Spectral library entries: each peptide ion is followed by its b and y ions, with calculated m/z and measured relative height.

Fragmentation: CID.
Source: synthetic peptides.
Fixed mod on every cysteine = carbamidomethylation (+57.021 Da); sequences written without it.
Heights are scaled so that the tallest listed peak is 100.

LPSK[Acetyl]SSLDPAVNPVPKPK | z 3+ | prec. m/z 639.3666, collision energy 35
235.160	1	y4(2+)
244.166	15	y2
284.694	3	y5(2+)
298.176	2	b3
333.221	10	y6(2+)
372.261	1	y3
378.219	1	b7(2+)
390.242	20	y7(2+)
435.732	8	b8(2+)
439.777	15	y8(2+)
468.282	6	b4
469.313	39	y4
475.295	4	y9(2+)
484.258	39	b9(2+)
519.777	33	b10(2+)
523.821	72	y10(2+)
555.314	8	b5
568.382	11	y5
569.311	46	b11(2+)
581.335	6	y11(2+)
626.333	11	b12(2+)
665.434	100	y6
674.859	7	b13(2+)
681.393	7	y13(2+)
724.393	2	b14(2+)
724.909	31	y14(2+)
755.430	10	b7
772.920	3	b15(2+)
779.477	73	y7
809.962	8	y15(2+)
836.967	4	b16(2+)
853.478	36	y16(2+)
870.457	75	b8
878.546	15	y8
885.493	10	b17(2+)
902.004	13	y17(2+)
949.583	2	y9
1038.547	68	b10
1046.636	3	y10
1137.615	16	b11
1251.658	6	b12
1447.779	1	b14
1448.811	2	y14

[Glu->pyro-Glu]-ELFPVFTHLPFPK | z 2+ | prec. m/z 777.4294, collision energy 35
244.166	10	y2
372.192	2	b3
391.234	3	y3
469.245	6	b4
488.287	31	y4
493.777	8	y8(2+)
543.311	2	y9(2+)
568.313	15	b5
582.316	6	b10(2+)
591.837	100	y10(2+)
601.371	15	y5
665.371	17	y11(2+)
715.381	3	b6
738.430	17	y6
816.429	2	b7
839.477	36	y7
953.488	12	b8
986.546	57	y8
1066.572	32	b9
1085.614	8	y9
1182.667	14	y10
1310.693	22	b11

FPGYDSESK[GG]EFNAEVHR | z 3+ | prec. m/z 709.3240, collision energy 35
245.128	7	b2
302.150	7	b3
312.178	21	y2
363.188	7	y6(2+)
411.246	29	y3
436.722	32	y7(2+)
465.213	7	b4
501.244	7	y8(2+)
540.289	46	y4
563.246	7	b9(2+)
580.240	21	b5
611.326	46	y5
622.313	32	y9(2+)
627.767	29	b10(2+)
665.829	39	y10(2+)
667.272	11	b6
701.302	14	b11(2+)
725.369	46	y6
730.350	7	y11(2+)
758.323	11	b12(2+)
773.866	57	y12(2+)
793.842	11	b13(2+)
796.315	18	b7
831.379	64	y13(2+)
858.363	11	b14(2+)
872.437	36	y7
883.347	11	b8
907.897	7	b15(2+)
912.911	14	y14(2+)
941.422	100	y15(2+)
976.427	32	b16(2+)
989.948	21	y16(2+)
1001.480	14	y8
1254.527	7	b10

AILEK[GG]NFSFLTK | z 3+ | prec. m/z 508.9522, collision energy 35
185.128	10	b2
248.160	2	y2
298.213	3	b3
361.245	2	y3
371.710	2	y6(2+)
427.255	3	b4
428.732	2	y7(2+)
465.756	6	b7(2+)
549.801	7	y8(2+)
595.345	12	y5
614.322	13	y9(2+)
639.348	1	b10(2+)
669.393	2	b5
670.864	100	y10(2+)
689.872	1	b11(2+)
727.406	2	y11(2+)
742.413	3	y6
856.456	1	y7

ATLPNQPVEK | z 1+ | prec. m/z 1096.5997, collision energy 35
472.277	42	y4
600.335	3	y5
625.330	7	b6
714.378	3	y6
722.383	1	b7
811.431	100	y7
821.452	4	b8
924.515	22	y8
950.494	7	b9
1025.563	2	y9

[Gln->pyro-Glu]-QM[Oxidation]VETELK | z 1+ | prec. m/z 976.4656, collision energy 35
358.143	62	b3
389.239	15	y3
487.186	87	b4
490.287	100	y4
588.233	23	b5
619.330	17	y5
717.276	35	b6
718.398	20	y6
830.360	39	b7

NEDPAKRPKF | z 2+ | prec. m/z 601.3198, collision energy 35
244.093	18	b2
359.120	18	b3
373.737	2	y6(2+)
391.234	7	y3
406.206	1	b7(2+)
422.264	100	y7(2+)
454.733	1	b8(2+)
479.777	58	y8(2+)
518.780	63	b9(2+)
527.210	4	b5
544.298	7	y9(2+)
547.335	17	y4
675.430	8	y5
746.467	4	y6
811.406	11	b7
843.520	80	y7
958.547	10	y8

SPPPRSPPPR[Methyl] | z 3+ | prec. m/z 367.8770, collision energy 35
185.092	9	b2
311.669	5	b6(2+)
362.217	2	y6(2+)
410.743	8	y7(2+)
459.269	100	y8(2+)
507.796	1	y9(2+)

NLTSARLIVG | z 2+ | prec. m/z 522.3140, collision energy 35
175.108	12	y2
228.134	11	b2
329.182	5	b3
378.722	3	b7(2+)
401.276	2	y4
408.751	3	y8(2+)
416.214	2	b4
435.264	21	b8(2+)
465.293	2	y9(2+)
484.798	100	b9(2+)
487.251	3	b5
557.377	2	y5
628.414	4	y6
643.352	3	b6
715.446	14	y7
756.436	7	b7
816.494	38	y8
869.520	58	b8

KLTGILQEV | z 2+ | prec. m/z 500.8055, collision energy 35
242.186	18	b2
247.129	13	y2
313.715	2	b6(2+)
343.234	11	b3
375.187	17	y3
377.745	3	b7(2+)
400.255	3	b4
442.266	44	b8(2+)
488.271	79	y4
513.340	100	b5
601.356	2	y5
626.424	33	b6
658.377	10	y6
754.482	49	b7
759.425	13	y7
883.525	35	b8

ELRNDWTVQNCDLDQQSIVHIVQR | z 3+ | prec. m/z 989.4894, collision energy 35
303.178	4	y2
326.698	6	y5(2+)
376.232	3	y6(2+)
399.235	3	b3
402.246	35	y3
432.774	1	y7(2+)
458.220	2	b7(2+)
476.290	5	y8(2+)
507.754	1	b8(2+)
513.278	3	b4
515.330	34	y4
540.320	3	y9(2+)
571.783	2	b9(2+)
604.349	20	y10(2+)
628.305	39	b5
628.805	11	b10(2+)
652.389	100	y5
661.862	7	y11(2+)
708.820	2	b11(2+)
718.404	38	y12(2+)
751.457	87	y6
766.333	5	b12(2+)
775.918	5	y13(2+)
814.384	27	b6
822.875	4	b13(2+)
855.933	14	y14(2+)
864.541	37	y7
880.389	8	b14(2+)
912.955	17	y15(2+)
915.432	32	b7
944.418	10	b15(2+)
951.573	70	y8
976.984	8	y16(2+)
1008.447	3	b16(2+)
1014.500	44	b8
1026.518	16	y17(2+)
1051.964	5	b17(2+)
1077.042	10	y18(2+)
1079.632	35	y9
1108.505	4	b18(2+)
1142.559	33	b9
1158.040	5	b19(2+)
1170.082	61	y19(2+)
1207.691	17	y10
1226.569	38	b20(2+)
1227.595	23	y20(2+)
1256.602	14	b10
1283.111	42	b21(2+)
1284.617	22	y21(2+)
1322.718	20	y11
1332.645	27	b22(2+)
1362.667	1	y22(2+)
1396.675	17	b23(2+)
1416.632	4	b11
1419.209	2	y23(2+)
1435.802	6	y12
1531.659	20	b12
1550.828	5	y13
1644.744	8	b13
1710.859	3	y14
1759.770	27	b14
1824.902	3	y15
1887.829	3	b15

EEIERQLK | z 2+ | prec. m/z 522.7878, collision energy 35
147.113	1	y1
259.092	22	b2
260.197	12	y2
272.682	5	y4(2+)
337.203	5	y5(2+)
372.177	6	b3
388.255	7	y3
393.193	3	b6(2+)
393.745	100	y6(2+)
449.735	20	b7(2+)
458.267	61	y7(2+)
501.219	16	b4
544.357	61	y4
657.320	17	b5
673.399	36	y5
785.379	24	b6
786.483	45	y6
898.463	74	b7
915.526	2	y7

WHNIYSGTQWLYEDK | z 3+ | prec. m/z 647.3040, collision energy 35
262.140	11	y2
324.146	6	b2
357.672	2	b5(2+)
391.182	19	y3
401.188	4	b6(2+)
427.208	20	y6(2+)
429.698	2	b7(2+)
438.188	1	b3
480.222	19	b8(2+)
491.237	11	y7(2+)
541.761	10	y8(2+)
544.251	49	b9(2+)
551.273	11	b4
554.246	100	y4
570.272	8	y9(2+)
613.788	18	y10(2+)
637.291	70	b10(2+)
667.330	54	y5
693.833	85	b11(2+)
695.320	10	y11(2+)
714.336	18	b5
775.365	38	b12(2+)
801.368	12	b6
808.883	2	y13(2+)
839.886	14	b13(2+)
853.409	88	y6
858.389	6	b7
897.400	29	b14(2+)
959.437	10	b8
981.468	18	y7
1082.515	4	y8
1087.496	10	b9
1139.537	2	y9
1226.569	4	y10